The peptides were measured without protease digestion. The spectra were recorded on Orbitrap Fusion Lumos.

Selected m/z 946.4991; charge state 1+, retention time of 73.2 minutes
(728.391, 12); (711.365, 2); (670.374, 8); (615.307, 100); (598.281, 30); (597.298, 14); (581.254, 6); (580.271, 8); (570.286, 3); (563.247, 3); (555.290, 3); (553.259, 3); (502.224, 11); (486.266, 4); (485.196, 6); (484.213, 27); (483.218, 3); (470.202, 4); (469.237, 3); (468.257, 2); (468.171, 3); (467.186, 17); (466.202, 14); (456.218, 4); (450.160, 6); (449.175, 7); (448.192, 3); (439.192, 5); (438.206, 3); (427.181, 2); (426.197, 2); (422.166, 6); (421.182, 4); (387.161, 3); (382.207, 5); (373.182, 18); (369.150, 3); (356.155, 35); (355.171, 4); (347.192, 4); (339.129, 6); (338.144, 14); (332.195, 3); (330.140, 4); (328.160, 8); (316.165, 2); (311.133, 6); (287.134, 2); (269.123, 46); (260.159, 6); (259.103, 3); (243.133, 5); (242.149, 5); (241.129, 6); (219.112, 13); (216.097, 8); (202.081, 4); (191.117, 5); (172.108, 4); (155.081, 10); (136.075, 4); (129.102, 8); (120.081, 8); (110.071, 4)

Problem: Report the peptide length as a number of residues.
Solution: 9 residues.

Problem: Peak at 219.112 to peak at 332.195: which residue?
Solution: The step is 113.083; leucine or isoleucine (L/I) has residue mass 113.084 and matches it.

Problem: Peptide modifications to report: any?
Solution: None to report.

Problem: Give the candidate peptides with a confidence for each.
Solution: FALPGNSQL
Estimated confidence: 99%
Runners-up: n/a

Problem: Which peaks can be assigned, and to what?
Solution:
120.081  imm F
191.117  a2
219.112  b2
242.149  y2-H2O
259.103  internal GNS
260.159  y2
269.123  internal PGN
330.140  internal NSQ
332.195  b3
347.192  y3
356.155  internal PGNS
382.207  internal LPGN
387.161  internal GNSQ
468.257  b5-H2O
484.213  internal PGNSQ
486.266  b5
597.298  y6-H2O
598.281  y6-NH3
615.307  y6
711.365  y7-NH3
728.391  y7

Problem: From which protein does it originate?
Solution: NADH-cytochrome b5 reductase-like (CYB5RL, Q6IPT4, Homo sapiens), residues 97 to 105.